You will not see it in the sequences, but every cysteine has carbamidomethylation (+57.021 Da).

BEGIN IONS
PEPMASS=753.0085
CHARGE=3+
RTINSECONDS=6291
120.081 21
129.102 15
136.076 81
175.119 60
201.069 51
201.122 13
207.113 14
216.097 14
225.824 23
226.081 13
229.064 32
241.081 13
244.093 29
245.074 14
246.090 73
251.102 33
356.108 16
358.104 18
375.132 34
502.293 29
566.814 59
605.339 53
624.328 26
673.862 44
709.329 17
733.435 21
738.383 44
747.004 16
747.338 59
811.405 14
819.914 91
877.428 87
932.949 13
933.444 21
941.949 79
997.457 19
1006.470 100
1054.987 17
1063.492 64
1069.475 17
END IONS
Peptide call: MNEEDYEVDENRKPVSFR [secure]
Elemental formula: C95H145N27O35S
Precursor mass error: -3.6 ppm
Explained intensity: 86%
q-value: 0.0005
From protein: SWI/SNF complex subunit SMARCC1 (SMARCC1, Q92922)
Protein's organism: Homo sapiens
Cleavage: one end was not made by the enzyme
Stretches of unproven order: N11-R12, P14-F17
Peak assignments: 120.081 (immonium F), 136.076 (immonium Y), 175.119 (y1), 216.097 (internal NE-CO), 226.081 (internal NE-H2O), 229.064 (b2-NH3), 244.093 (internal NE), 246.090 (b2), 358.104 (b3-NH3), 375.132 (b3), 502.293 (y8^2+), 566.814 (y9^2+), 605.339 (y5), 624.328 (y10^2+), 673.862 (y11^2+), 709.329 (y17^3+), 733.435 (y6), 738.383 (y12^2+), 747.004 (p-H2O^3+), 747.338 (p-NH3^3+), 811.405 (y13-NH3^2+), 819.914 (y13^2+), 877.428 (y14^2+), 932.949 (y15-H2O^2+), 933.444 (y15-NH3^2+), 941.949 (y15^2+), 997.457 (y16-H2O^2+), 1006.470 (y16^2+), 1054.987 (y17-NH3^2+), 1063.492 (y17^2+)

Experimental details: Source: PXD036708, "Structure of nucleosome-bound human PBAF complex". The sample is from Homo sapiens. Protein cleavage by trypsin. The measurements used Q Exactive as the mass spectrometer and HCD for fragmentation.